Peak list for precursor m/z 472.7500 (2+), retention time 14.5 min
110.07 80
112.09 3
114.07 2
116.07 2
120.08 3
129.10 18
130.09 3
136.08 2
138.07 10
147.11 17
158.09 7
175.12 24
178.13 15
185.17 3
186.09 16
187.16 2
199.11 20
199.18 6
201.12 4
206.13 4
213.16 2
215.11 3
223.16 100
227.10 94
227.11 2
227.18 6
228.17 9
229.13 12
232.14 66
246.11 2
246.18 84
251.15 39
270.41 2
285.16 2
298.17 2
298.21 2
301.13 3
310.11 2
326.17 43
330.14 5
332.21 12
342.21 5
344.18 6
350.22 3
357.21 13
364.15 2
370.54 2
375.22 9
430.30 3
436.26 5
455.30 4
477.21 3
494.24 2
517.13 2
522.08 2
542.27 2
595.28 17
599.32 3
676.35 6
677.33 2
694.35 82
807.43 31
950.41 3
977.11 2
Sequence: HIVTFDGR
Match confidence: secure, 99%
Alternative assignments: none found
Mods: none
Molecular formula: C42H65N13O12
Calculated monoisotopic mass: 943.4876 Da
Precursor error: -2.2 ppm
Matched intensity: 53%
Precursor neutral mass: 943.485 Da
Order not fixed by the main ion series: F5-D6
Fragment annotation:
- a2, 223.16
- y6, 694.35
- imm. H, 110.07
- y2, 232.14
- b2, 251.15
- y7, 807.43
- y1, 175.12
- y5, 595.28
- b3-H2O, 332.21
- y1-NH3, 158.09
- y6-H2O, 676.35
- y3-NH3, 330.14
- int(VT), 201.12
- b3, 350.22
- y2-NH3, 215.11
- imm. R-NH3, 112.09
- imm. F, 120.08
- y4-NH3, 477.21
- int(IV-CO), 185.17
- y4, 494.24
- y6-NH3, 677.33
- int(IV), 213.16
- int(TFD), 364.15

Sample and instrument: Enzyme used for proteolysis: trypsin. Data acquired on Q Exactive.